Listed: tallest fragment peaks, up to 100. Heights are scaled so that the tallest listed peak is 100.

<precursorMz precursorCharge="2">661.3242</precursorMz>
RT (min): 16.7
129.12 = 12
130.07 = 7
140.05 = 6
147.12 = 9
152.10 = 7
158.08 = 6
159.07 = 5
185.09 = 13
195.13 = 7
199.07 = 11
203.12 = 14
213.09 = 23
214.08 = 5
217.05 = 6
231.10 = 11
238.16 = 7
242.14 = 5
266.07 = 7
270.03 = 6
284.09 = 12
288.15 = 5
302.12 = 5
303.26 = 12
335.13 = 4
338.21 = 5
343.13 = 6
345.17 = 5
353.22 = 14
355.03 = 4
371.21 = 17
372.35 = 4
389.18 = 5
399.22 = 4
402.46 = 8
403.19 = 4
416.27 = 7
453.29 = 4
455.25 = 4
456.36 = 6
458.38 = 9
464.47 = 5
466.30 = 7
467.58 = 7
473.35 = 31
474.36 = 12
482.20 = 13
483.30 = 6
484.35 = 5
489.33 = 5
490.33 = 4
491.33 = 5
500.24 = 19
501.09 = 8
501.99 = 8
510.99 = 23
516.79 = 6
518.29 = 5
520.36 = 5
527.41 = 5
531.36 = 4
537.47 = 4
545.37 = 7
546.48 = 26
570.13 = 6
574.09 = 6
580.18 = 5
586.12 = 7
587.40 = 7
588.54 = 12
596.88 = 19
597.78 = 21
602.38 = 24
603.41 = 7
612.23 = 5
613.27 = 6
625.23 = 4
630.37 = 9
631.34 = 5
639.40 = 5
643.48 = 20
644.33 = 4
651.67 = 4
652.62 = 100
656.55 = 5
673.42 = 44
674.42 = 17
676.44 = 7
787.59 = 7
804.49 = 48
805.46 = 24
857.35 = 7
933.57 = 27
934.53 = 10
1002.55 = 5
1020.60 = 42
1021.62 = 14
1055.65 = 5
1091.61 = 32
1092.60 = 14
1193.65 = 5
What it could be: {"ETASEMAEGIRK": "firm, 99%"}
Mods: none | Chemical formula: C53H92N16O21S | Calculated monoisotopic mass: 1320.6344 Da | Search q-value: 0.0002 | Taxon: Ruminiclostridium cellulolyticum | Order taken from the database: none
Peaks accounted for: y1 at 147.12 | y2 at 303.26 | y3 at 416.27 | y4 at 473.35 | y5 at 602.38 | y6 at 673.42 | y7 at 804.49 | y8 at 933.57 | y9 at 1020.60 | y9^2 at 510.99 | y10 at 1091.61 | y10^2 at 546.48 | y11^2 at 596.88 | b2 at 231.10 | b3 at 302.12 | b4 at 389.18 | b5 at 518.29 | y1-H2O at 129.12 | y4-NH3 at 456.36 | y8-H2O^2 at 458.38 | y9-H2O at 1002.55 | b2-H2O at 213.09 | b3-H2O at 284.09 | b4-H2O at 371.21 | b5-H2O at 500.24 | a2 at 203.12 | parent-H2O^2 at 652.62 | b4-H2O M+1 at 372.35 | y4 M+1 at 474.36 | b5-H2O M+1 at 501.09 | y5 M+1 at 603.41 | y6 M+1 at 674.42 | y7 M+1 at 805.46 | y8 M+1 at 934.53 | y9 M+1 at 1021.62 | y10 M+1 at 1092.60

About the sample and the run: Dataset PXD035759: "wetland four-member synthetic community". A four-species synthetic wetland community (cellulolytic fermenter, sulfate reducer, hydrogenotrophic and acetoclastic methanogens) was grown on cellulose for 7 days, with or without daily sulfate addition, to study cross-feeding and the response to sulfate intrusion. Sample conditions: organism: Ruminiclostridium cellulolyticum + Desulfovibrio vulgaris + Methanospirillum hungatei + Methanosaeta concilii; strain: H10 + Hildenborough + JF-1 + GP6; material: cells (quad-culture cell pellet); medium: modified VM medium with 10 g/L cellulose. Protease used: trypsin. Instrument: LTQ Orbitrap Elite; fragmentation: HCD. MS2 resolution: low (0.5 m/z tolerance).